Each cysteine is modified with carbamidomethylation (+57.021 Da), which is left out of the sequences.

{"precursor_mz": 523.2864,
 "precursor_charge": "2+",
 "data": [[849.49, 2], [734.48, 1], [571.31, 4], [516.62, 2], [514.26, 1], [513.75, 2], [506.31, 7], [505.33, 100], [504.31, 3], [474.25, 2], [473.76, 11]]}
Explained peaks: y5 (571.31), y7 (849.49), y8²⁺ (473.76)
Match: VPDYPSLVR
Match confidence: 0.90
PTMs: none; Molecular formula: C48H76N12O14; Mass error: -2.1 ppm; Intensity explained: 12%; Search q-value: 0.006; Observed mass: 1044.558 Da

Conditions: enzyme=trypsin. Fragment tolerance: 0.5 m/z.